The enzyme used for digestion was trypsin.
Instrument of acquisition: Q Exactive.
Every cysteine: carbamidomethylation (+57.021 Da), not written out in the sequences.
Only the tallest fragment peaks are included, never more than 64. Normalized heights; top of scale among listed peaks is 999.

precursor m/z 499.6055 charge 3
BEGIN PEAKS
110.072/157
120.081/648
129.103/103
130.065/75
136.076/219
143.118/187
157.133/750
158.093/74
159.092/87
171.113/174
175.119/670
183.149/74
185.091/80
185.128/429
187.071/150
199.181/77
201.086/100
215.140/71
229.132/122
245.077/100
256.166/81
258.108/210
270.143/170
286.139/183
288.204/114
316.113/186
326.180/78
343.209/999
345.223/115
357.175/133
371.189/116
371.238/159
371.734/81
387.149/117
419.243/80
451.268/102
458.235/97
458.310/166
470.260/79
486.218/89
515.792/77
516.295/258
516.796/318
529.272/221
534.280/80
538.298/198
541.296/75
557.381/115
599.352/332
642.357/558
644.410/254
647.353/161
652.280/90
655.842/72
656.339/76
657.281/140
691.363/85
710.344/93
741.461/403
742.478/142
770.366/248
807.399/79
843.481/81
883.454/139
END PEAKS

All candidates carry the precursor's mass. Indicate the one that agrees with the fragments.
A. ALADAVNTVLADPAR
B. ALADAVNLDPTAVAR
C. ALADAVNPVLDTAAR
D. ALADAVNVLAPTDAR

Candidate A. How many b and y ions does each candidate match? 9 for A, 7 for B, 5 for C and 5 for D.

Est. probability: 99%
Identified fragments: a2 157.133 | y1-17 158.093 | y1 175.119 | b2 185.128 | y2-17 229.132 | b3 256.166 | int(ADA) 258.108 | int(DAV) 286.139 | y3-17 326.180 | y3 343.209 | int(ADAV) 357.175 | b4 371.189 | y4 458.235 | y5 529.272 | b6 541.296 | y6 642.357